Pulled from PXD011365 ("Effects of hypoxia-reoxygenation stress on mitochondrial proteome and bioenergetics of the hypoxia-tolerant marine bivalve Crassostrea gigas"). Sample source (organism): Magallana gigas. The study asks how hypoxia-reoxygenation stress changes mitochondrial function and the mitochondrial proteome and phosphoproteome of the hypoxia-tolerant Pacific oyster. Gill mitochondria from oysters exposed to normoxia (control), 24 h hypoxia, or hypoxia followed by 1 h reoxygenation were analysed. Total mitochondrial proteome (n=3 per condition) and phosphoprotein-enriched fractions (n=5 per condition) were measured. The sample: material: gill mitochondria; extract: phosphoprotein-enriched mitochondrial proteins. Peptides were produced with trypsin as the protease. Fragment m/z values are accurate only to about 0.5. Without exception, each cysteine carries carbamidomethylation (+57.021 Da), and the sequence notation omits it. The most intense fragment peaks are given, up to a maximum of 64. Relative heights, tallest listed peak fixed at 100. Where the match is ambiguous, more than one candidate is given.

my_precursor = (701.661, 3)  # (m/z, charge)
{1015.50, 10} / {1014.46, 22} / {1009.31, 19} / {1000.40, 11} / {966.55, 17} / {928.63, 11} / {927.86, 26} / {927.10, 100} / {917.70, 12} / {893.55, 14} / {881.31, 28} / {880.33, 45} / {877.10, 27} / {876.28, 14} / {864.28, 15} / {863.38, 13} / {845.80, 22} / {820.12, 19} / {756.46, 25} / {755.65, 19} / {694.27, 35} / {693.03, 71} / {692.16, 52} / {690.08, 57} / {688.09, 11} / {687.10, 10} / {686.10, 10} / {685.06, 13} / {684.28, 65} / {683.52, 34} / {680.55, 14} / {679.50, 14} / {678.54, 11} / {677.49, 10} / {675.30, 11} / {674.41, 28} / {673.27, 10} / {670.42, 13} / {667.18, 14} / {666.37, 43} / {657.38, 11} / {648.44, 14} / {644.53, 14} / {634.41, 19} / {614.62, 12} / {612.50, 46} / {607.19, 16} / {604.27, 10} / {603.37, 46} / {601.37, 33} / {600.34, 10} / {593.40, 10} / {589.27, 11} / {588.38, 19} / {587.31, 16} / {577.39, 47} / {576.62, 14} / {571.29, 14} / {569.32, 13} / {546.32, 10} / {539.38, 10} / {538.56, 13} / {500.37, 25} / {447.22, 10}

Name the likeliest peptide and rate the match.
SYTLKPGSM[+15.9949]IEWSNCWK (confidence 99%)

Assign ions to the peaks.
m/z 593.40: b5
m/z 603.37: b11-H2O²⁺
m/z 607.19: y4
m/z 612.50: b11²⁺
m/z 820.12: y13²⁺
m/z 876.28: y14²⁺
m/z 880.33: y6
m/z 881.31: y6 iso1
m/z 927.10: y15²⁺
m/z 1009.31: y7

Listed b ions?
b5 and b11.

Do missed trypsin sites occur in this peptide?
It has none.

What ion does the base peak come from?
Assignment for m/z 927.10: y15²⁺, i.e. the last 15 residues (TLKPGSMIEWSNCWK), charge 2+.